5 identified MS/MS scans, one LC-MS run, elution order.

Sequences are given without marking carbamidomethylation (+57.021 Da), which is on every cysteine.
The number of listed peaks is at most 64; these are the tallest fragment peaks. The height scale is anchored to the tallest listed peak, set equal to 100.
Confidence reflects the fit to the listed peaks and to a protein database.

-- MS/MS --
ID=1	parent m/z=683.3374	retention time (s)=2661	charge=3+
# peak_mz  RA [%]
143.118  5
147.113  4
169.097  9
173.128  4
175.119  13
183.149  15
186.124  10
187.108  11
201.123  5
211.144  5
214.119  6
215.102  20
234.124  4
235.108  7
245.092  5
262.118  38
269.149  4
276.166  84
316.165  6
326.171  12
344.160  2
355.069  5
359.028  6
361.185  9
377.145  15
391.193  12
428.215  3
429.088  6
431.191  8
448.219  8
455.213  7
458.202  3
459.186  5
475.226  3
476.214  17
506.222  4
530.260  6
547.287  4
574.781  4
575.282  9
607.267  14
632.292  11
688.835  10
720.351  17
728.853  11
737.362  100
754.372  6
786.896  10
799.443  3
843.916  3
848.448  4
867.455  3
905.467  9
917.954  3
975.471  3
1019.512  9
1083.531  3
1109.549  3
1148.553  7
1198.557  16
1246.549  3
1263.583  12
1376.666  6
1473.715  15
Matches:
* VDFNVPLDENGKITDDTR (confidence 0.99)
Mods: none
Chemical formula: C87H138N24O33
Precursor mass error: +2.2 ppm
Bonds covered: 16 of 17
Assigned peaks: 175.119 = y1 +R; 276.166 = y2 +T; 391.193 = y3 +D; 506.222 = y4 +D; 607.267 = y5 +T; 720.351 = y6 +I; 848.448 = y7 +K; 905.467 = y8 +G; 1019.512 = y9 +N; 1148.553 = y10 +E; 574.781 = y10 2+; 1263.583 = y11 +D; 632.292 = y11 2+; 1376.666 = y12 +L; 688.835 = y12 2+; 1473.715 = y13 +P; 737.362 = y13 2+; 786.896 = y14 2+ +V; 843.916 = y15 2+ +N; 215.102 = b2 +VD; 476.214 = b4 +FN; 575.282 = b5 +V; 1246.549 = y11-NH3; 728.853 = y13-NH3 2+; 344.160 = b3-H2O; 458.202 = b4-H2O; 459.186 = b4-NH3; 187.108 = a2; 448.219 = a4; 547.287 = a5; 183.149 = int. PL-CO; 186.124 = int. GK; 211.144 = int. PL; 214.119 = int. NV; 234.124 = int. FN-CO; 262.118 = int. FN; 326.171 = int. PLD; 361.185 = int. FNV; 377.145 = int. DFN; 455.213 = int. PLDE

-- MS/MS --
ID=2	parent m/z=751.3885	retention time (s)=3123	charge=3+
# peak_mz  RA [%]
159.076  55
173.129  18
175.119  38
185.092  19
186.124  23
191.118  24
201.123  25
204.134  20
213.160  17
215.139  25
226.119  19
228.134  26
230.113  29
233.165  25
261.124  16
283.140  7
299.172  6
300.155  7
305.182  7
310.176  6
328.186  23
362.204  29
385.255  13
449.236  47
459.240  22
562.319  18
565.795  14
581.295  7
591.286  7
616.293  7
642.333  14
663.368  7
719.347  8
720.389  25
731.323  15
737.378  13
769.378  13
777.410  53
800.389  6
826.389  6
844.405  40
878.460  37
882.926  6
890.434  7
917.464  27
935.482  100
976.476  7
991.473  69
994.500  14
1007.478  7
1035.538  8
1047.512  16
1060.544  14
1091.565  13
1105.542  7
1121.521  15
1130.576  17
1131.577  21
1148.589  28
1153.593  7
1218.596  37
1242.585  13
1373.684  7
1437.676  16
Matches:
* DTDGKVDIFIGGVGTGGTISGTGK (confidence 0.99)
Mods: none
Chemical formula: C96H158N26O36
Precursor mass error: +4.6 ppm
Bonds covered: 17 of 23
Assigned peaks: 204.134 = y2 +GK; 305.182 = y3 +T; 362.204 = y4 +G; 449.236 = y5 +S; 562.319 = y6 +I; 663.368 = y7 +T; 720.389 = y8 +G; 777.410 = y9 +G; 878.460 = y10 +T; 935.482 = y11 +G; 1091.565 = y13 +GV; 1148.589 = y14 +G; 616.293 = b6; 731.323 = b7 +D; 844.405 = b8 +I; 991.473 = b9 +F; 581.295 = b11 2+ +IG; 1218.596 = b12 +G; 186.124 = y2-H2O; 917.464 = y11-H2O; 459.240 = y11-H2O 2+; 1130.576 = y14-H2O; 565.795 = y14-H2O 2+; 1060.544 = y23-NH3 2+; 826.389 = b8-H2O; 159.076 = int. GT; 173.129 = int. IS-CO; 201.123 = int. IS; 215.139 = int. TI; 228.134 = int. IGG; 328.186 = int. VDI; 1131.577 = y14-H2O iso1

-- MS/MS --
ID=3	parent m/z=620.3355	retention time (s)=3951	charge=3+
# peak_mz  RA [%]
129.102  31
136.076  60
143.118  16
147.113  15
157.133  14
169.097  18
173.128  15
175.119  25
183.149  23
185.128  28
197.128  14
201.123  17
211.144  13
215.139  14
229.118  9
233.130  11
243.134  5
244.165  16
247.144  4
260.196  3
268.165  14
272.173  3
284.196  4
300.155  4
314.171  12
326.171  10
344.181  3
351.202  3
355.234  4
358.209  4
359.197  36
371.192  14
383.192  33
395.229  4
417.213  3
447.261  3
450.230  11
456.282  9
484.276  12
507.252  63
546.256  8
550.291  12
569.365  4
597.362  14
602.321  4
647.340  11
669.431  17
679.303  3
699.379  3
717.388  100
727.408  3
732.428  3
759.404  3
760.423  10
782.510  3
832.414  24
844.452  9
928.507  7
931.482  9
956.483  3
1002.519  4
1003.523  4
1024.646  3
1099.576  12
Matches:
* IAELGIYPAVDPLGSTSR (confidence 0.99)
Mods: none
Chemical formula: C83H135N21O27
Precursor mass error: +0.6 ppm
Bonds covered: 12 of 17
Assigned peaks: 175.119 = y1 +R; 450.230 = y4 +STS; 507.252 = y5 +G; 717.388 = y7 +PL; 359.197 = y7 2+; 832.414 = y8 +D; 931.482 = y9 +V; 1002.519 = y10 +A; 1099.576 = y11 +P; 550.291 = y11 2+; 185.128 = b2 +IA; 314.171 = b3 +E; 484.276 = b5 +LG; 597.362 = b6 +I; 760.423 = b7 +Y; 928.507 = b9 +PA; 602.321 = y6-H2O; 699.379 = y7-H2O; 157.133 = a2; 456.282 = a5; 569.365 = a6; 732.428 = a7; 169.097 = int. PA; 183.149 = int. PL-CO; 211.144 = int. PL; 215.139 = int. EL-CO; 243.134 = int. EL; 268.165 = int. PAV; 284.196 = int. LGI; 300.155 = int. ELG; 326.171 = int. DPL; 371.192 = int. AELG; 383.192 = int. PAVD; 447.261 = int. LGIY; 136.076 = Y immonium; 1003.523 = y10 iso1

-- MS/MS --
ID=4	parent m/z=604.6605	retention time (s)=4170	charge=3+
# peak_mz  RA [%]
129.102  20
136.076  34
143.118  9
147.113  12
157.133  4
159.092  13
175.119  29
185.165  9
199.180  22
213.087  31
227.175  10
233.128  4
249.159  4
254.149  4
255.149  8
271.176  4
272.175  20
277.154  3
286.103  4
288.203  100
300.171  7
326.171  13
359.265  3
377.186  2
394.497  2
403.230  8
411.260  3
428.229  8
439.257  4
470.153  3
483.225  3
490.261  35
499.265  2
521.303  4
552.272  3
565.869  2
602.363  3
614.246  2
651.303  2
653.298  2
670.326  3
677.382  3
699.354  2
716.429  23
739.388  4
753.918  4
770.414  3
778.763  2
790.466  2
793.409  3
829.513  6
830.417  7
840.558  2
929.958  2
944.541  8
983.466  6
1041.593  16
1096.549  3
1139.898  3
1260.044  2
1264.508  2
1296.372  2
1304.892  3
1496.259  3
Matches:
* WLQAGNTPDLIISDIR (confidence 0.99)
Mods: none
Chemical formula: C81H130N22O25
Precursor mass error: +1.1 ppm
Bonds covered: 12 of 15
Assigned peaks: 175.119 = y1 +R; 288.203 = y2 +I; 403.230 = y3 +D; 490.261 = y4 +S; 716.429 = y6 +II; 829.513 = y7 +L; 944.541 = y8 +D; 1041.593 = y9 +P; 521.303 = y9 2+; 300.171 = b2 +WL; 428.229 = b3 +Q; 499.265 = b4 +A; 670.326 = b6 +GN; 983.466 = b9 +TPD; 1096.549 = b10 +L; 271.176 = y2-NH3; 653.298 = b6-NH3; 272.175 = a2; 199.180 = int. LI-CO; 213.087 = int. PD; 227.175 = int. LI; 326.171 = int. PDL; 439.257 = int. PDLI; 159.092 = W immonium

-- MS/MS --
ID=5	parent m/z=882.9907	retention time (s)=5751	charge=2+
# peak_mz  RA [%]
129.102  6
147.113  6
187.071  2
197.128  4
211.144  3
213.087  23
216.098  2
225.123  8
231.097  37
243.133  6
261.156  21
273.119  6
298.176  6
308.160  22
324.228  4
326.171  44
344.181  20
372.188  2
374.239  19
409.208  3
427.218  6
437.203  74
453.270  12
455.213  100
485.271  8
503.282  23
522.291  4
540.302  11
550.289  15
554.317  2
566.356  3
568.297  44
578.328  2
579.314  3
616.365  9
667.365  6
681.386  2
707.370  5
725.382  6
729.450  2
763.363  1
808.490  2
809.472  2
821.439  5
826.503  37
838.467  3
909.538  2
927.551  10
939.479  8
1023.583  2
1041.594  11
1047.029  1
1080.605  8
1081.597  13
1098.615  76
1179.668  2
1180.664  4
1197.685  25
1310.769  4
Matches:
* [Gln->pyro-Glu]-QLTELVGNTPLLELNK (confidence 0.99)
Mods: cyclisation to pyroglutamate on the N-terminus
Chemical formula: C79H133N19O26
Precursor mass error: -0.0 ppm
Bonds covered: 14 of 15
Assigned peaks: 147.113 = y1 +K; 261.156 = y2 +N; 374.239 = y3 +L; 503.282 = y4 +E; 616.365 = y5 +L; 729.450 = y6 +L; 826.503 = y7 +P; 927.551 = y8 +T; 1041.594 = y9 +N; 1098.615 = y10 +G; 1197.685 = y11 +V; 1310.769 = y12 +L; 225.123 = b2 +[Gln->pyro-Glu]-QL; 326.171 = b3 +T; 455.213 = b4 +E; 568.297 = b5 +L; 667.365 = b6 +V; 939.479 = b9 +GNT; 129.102 = y1-H2O; 485.271 = y4-H2O; 808.490 = y7-H2O; 809.472 = y7-NH3; 909.538 = y8-H2O; 1023.583 = y9-H2O; 1080.605 = y10-H2O; 1081.597 = y10-NH3; 1179.668 = y11-H2O; 1180.664 = y11-NH3; 308.160 = b3-H2O; 437.203 = b4-H2O; 550.289 = b5-H2O; 197.128 = a2; 298.176 = a3; 427.218 = a4; 540.302 = a5; 211.144 = int. PL; 213.087 = int. TE-H2O; 216.098 = int. NT; 231.097 = int. TE; 243.133 = int. EL; 273.119 = int. GNT; 324.228 = int. PLL; 344.181 = int. LTE; 372.188 = int. VGNT; 453.270 = int. PLLE; 566.356 = int. PLLEL

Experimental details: Proteolysis was carried out with trypsin. Acquired on Q Exactive HF.